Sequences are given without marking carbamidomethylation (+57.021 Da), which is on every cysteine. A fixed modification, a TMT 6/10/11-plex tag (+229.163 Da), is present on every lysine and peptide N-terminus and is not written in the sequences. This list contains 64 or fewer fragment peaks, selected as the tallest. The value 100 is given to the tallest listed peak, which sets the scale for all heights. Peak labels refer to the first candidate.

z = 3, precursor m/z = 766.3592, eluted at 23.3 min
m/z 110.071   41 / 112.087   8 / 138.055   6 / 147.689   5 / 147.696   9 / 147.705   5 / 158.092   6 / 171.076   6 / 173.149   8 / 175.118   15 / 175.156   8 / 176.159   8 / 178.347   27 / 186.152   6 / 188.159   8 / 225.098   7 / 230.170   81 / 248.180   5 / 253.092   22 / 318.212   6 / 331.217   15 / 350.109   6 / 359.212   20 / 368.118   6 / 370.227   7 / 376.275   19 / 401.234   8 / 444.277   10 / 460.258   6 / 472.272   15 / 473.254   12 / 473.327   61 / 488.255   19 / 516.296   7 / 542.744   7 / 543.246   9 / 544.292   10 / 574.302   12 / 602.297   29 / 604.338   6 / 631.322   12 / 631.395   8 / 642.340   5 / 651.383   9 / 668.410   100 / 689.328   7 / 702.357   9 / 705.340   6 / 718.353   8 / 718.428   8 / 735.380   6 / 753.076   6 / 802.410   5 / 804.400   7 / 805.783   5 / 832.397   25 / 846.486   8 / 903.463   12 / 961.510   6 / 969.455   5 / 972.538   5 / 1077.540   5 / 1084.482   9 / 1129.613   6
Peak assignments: 110.071 = Imm-H, 230.170 = intact tag, 331.217 = a1, 359.212 = b1, 368.118 = DHD internal, 376.275 = y1, 473.254 = b2, 473.327 = y2, 516.296 = a3, 542.744 = b8^2, 543.246 = b8^2+i, 544.292 = b3, 631.322 = b4, 631.395 = y4, 718.353 = b5, 718.428 = y5, 804.400 = a6, 832.397 = b6, 846.486 = y7, 961.510 = y8, 969.455 = b7, 1084.482 = b8
Candidates:
1) ENASSNHDHDDGASGTPK 99%
Chemical formula: C87[13C]8H147N27[15N]2O37; Intensity explained: 45%; Backbone bonds with an ion: 14 of 17; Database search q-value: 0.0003

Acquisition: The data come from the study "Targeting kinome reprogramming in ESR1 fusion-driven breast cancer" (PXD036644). Organisms in this study: Homo sapiens and Mus musculus. The sample was digested using trypsin. Instrument: LTQ Orbitrap, HCD.